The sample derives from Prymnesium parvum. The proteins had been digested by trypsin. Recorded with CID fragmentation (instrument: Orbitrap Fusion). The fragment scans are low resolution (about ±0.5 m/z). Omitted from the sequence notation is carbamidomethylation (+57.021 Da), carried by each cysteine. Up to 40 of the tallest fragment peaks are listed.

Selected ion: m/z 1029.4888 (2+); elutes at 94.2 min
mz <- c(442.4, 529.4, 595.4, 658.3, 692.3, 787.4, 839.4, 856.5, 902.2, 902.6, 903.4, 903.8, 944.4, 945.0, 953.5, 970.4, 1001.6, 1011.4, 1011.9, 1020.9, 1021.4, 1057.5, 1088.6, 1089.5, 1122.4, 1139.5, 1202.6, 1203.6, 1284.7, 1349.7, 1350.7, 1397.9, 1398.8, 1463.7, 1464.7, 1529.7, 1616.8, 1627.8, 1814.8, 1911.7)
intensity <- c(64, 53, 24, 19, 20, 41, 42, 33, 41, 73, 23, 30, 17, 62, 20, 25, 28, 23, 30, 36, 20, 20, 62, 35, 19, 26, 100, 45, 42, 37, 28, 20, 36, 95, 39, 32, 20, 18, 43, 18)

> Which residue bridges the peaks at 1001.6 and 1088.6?
Measured gap 87.0 versus residue mass 87.0: a match to serine (S).

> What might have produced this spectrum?
AVFNYNFNSVDEESPVVK
Match probability: 99%

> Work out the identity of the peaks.
442.4 -> y(4); 529.4 -> y(5); 595.4 -> b(5); 658.3 -> y(6); 692.3 -> b(6)-17; 787.4 -> y(7); 839.4 -> b(7)-17; 856.5 -> b(7); 902.6 -> y(8); 903.4 -> y(8) iso1; 944.4 -> y(16)(2+); 953.5 -> b(8)-17; 970.4 -> b(8); 1001.6 -> y(9); 1020.9 -> prec-18(2+); 1021.4 -> prec-17(2+); 1057.5 -> b(9); 1088.6 -> y(10); 1089.5 -> y(10) iso1; 1139.5 -> b(10)-17; 1202.6 -> y(11); 1203.6 -> y(11) iso1; 1349.7 -> y(12); 1350.7 -> y(12) iso1; 1463.7 -> y(13); 1464.7 -> y(13) iso1; 1529.7 -> b(13); 1616.8 -> b(14); 1911.7 -> b(17)

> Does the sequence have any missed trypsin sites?
Missed sites: 0.

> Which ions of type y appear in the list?
y4, y5, y6, y7, y8, y9, y10, y11, y12, y13 and y16.

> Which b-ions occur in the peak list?
b5, b7, b8, b9, b13, b14 and b17.